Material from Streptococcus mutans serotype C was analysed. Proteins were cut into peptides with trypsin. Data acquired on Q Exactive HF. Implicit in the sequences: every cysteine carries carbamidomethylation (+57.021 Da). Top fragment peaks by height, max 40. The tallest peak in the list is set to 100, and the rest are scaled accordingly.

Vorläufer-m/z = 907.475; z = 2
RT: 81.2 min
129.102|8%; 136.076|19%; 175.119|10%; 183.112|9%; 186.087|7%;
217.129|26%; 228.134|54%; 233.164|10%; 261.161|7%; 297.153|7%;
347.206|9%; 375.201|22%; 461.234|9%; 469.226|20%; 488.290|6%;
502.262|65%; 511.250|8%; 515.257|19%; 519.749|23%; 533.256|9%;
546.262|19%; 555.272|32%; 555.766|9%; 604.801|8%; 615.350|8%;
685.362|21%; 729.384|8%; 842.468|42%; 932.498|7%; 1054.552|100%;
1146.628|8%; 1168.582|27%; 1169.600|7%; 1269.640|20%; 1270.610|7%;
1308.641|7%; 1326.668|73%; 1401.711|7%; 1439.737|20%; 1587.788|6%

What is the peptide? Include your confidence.
1) GAVFIGTNPDLNIPTER | 99%

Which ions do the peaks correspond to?
175.119 -> y1+; 228.134 -> b3+; 233.164 -> internal FI-CO; 261.161 -> internal FI; 347.206 -> a4+; 375.201 -> b4+; 488.290 -> b5+; 502.262 -> y4+; 615.350 -> y5+; 729.384 -> y6+; 842.468 -> y7+; 1054.552 -> y9+; 1168.582 -> y10+; 1269.640 -> y11+; 1308.641 -> y12-H2O+; 1326.668 -> y12+; 1439.737 -> y13+

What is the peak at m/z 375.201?
The m/z 375.201 peak is b4+, meaning the first 4 residues (GAVF), charge 1+.

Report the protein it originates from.
TIGR01457 family HAD-type hydrolase (IGS65_001570, A0AAX1K330), residues 139 to 155.

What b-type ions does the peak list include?
b3, b4 and b5.